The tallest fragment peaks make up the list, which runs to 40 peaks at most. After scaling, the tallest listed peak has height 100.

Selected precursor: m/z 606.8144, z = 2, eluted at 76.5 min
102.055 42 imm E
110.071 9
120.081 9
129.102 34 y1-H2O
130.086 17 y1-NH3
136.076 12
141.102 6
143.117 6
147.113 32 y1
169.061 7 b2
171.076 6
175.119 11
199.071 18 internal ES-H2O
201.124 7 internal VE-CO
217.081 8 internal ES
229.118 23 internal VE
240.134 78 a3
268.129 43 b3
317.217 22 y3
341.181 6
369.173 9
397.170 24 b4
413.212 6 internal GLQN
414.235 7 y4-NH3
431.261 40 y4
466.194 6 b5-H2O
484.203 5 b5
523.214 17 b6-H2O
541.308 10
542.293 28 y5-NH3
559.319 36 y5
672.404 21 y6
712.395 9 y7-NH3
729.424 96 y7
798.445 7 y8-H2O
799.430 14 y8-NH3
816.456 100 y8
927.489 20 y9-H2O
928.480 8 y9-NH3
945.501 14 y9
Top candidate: [-17.0265]-QGVESGLQNGLK (confidence 0.99)
Modified residues: cyclisation to pyroglutamate on the N-terminus; Formula: C51H85N15O19; Calculated monoisotopic mass: 1211.6146 Da; Mass error: -0.3 ppm; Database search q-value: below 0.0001; Protein match: Sodium-coupled monocarboxylate transporter 2 (Slc5a12, Q49B93); Residues: 580-591; Observed mass: 1211.614 Da

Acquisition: Sample: Mus musculus. Recorded for this sample: genotype: wild type; material: kidney; extract: integral membrane fraction (carbonate-extracted); time: adult. Protease: trypsin.